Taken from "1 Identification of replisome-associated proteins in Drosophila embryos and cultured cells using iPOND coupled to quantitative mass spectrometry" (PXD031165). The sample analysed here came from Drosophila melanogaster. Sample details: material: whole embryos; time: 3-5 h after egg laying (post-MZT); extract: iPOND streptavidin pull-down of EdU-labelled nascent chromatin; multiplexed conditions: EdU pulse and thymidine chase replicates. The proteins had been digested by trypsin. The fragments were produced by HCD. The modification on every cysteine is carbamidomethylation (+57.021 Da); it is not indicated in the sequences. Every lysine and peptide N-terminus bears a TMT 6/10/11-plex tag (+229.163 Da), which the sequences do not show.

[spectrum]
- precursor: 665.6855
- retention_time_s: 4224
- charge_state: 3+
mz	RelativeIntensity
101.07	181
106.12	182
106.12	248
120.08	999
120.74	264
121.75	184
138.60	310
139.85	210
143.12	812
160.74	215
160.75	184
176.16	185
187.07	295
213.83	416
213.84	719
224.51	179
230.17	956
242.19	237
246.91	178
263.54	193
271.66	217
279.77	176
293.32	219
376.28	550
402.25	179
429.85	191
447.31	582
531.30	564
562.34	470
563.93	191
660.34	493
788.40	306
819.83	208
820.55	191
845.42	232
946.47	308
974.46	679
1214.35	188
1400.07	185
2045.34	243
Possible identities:
* TAEEQGELAFQDAK | 0.99
PTMs: only the fixed ones
Elemental formula: C81[13C]8H141N19[15N]2O30
Cleavages seen: 9 of 13
Observed mass: 1994.035 Da
Order taken from the database: T1-A2, L8-Q11
Fragment annotation: 101.07 (imm Q), 120.08 (imm F), 230.17 (intact tag), 376.28 (y1), 402.25 (b2), 447.31 (y2), 531.30 (b3), 562.34 (y3), 660.34 (b4), 788.40 (b5), 845.42 (b6), 946.47 (a7), 974.46 (b7)